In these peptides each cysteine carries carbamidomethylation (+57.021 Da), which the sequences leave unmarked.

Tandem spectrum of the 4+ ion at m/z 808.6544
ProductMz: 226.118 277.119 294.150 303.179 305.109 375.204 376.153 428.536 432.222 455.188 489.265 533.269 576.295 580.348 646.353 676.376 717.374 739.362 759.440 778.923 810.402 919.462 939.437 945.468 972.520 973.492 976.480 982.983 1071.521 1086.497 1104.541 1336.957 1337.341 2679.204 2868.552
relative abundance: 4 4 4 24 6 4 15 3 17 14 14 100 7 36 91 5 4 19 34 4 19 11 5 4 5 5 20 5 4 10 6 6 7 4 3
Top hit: AGLPNQDLEFVQFHPTGIYGAGCLITEGAR - fairly confident, 90%
Elemental formula: C144H219N39O44S | Calculated mass: 3230.5819 Da | Mass error: +2.0 ppm | Matched intensity: 63% | Bond coverage: 9 of 29 | Protein's organism: Verticillium dahliae | Precursor neutral mass: 3230.588 Da | Residues the ladder does not order: A1-I18, G20-A21, G28-R30
Peaks accounted for: 277.119 [int. EF]; 303.179 [y3]; 375.204 [int. FVQ]; 432.222 [y4]; 455.188 [int. PNQD]; 533.269 [y5]; 646.353 [y6]; 759.440 [y7]; 919.462 [y8]; 976.480 [y9]; 982.983 [b18^2]; 1104.541 [y11]

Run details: Sample organism: Verticillium dahliae JR2. Experimental condition: strain: JR2; material: mycelium; medium: potato dextrose medium; time: 72 h growth; extract: GFP-Trap affinity pull-down. For digestion, trypsin was used. Measured on Q Exactive HF. Where isotope peaks gave a fragment's charge, it was converted to its singly charged m/z.